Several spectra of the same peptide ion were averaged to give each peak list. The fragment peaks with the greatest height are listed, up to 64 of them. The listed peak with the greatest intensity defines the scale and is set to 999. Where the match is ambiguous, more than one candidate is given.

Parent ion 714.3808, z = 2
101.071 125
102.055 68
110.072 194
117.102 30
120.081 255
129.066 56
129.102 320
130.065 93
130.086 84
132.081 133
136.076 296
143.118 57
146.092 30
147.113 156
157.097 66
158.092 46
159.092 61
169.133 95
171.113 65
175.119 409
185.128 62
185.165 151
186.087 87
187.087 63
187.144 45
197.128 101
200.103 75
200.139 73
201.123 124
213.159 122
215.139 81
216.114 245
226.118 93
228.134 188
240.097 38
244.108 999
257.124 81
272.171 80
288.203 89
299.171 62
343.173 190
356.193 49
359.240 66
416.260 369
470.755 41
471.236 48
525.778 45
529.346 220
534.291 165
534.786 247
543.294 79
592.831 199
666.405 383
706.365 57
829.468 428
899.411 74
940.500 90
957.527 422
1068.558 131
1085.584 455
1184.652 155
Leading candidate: GWVQQYHIGALR
Certainty: very strong
PTMs: none | Molecular formula: C66H98N20O16 | Share of listed intensity explained: 71% | Cleavages seen: 10 of 11 | Protein match: Uronate isomerase (uxaC, P0A8G3) | Location: 291-302 | Taxon: Escherichia coli
Peak annotations: 101.071 = immonium Q, 110.072 = immonium H, 129.066 = GA internal, 136.076 = immonium Y, 143.118 = IG-CO internal, 158.092 = y1-NH3, 159.092 = immonium W, 171.113 = IG internal, 175.119 = y1, 185.128 = AL internal, 200.139 = VQ-CO internal, 216.114 = a2, 228.134 = VQ internal, 244.108 = b2, 257.124 = QQ internal, 288.203 = y2, 343.173 = b3, 356.193 = VQQ internal, 359.240 = y3, 416.260 = y4, 470.755 = y8-NH3++, 471.236 = b4, 529.346 = y5, 534.786 = y9-NH3++, 543.294 = y9++, 592.831 = y10++, 666.405 = y6, 829.468 = y7, 899.411 = b7, 940.500 = y8-NH3, 957.527 = y8, 1068.558 = y9-NH3, 1085.584 = y9, 1184.652 = y10

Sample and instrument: The biological source of the sample is Escherichia coli. Fragmentation was carried out by HCD.